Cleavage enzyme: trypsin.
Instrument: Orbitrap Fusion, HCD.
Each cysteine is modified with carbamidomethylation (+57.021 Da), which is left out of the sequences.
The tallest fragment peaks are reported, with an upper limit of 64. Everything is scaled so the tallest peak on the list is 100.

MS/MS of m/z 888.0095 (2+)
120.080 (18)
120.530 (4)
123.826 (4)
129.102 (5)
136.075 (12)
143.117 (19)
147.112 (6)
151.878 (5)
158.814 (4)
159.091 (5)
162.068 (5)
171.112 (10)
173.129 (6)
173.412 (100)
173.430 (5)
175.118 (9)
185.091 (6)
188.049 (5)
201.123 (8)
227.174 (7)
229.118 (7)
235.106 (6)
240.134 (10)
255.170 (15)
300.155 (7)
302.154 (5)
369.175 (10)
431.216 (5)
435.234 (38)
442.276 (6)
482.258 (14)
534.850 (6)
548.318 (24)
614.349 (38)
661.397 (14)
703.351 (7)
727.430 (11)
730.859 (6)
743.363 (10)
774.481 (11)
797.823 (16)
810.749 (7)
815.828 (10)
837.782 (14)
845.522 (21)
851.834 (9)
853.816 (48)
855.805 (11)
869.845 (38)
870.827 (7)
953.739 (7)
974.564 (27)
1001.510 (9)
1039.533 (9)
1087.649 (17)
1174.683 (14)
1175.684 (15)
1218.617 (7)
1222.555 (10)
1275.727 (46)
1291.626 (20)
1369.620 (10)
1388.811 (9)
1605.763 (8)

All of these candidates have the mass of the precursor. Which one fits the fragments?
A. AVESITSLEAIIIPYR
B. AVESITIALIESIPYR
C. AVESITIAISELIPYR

Chosen: A (AVESITSLEAIIIPYR).

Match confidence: probable, 90%
Fragment annotation:
ion	m/z
y1	175.118
y3	435.234
y4	548.318
y5	661.397
y6	774.481
y7	845.522
y8	974.564
y9	1087.649
y10	1174.683
y11	1275.727
y12	1388.811
b2	171.112
b3	300.155
b10	1001.510
b4-H2O	369.175
b5-H2O	482.258
a2	143.117
immonium Y	136.075
y10 iso1	1175.684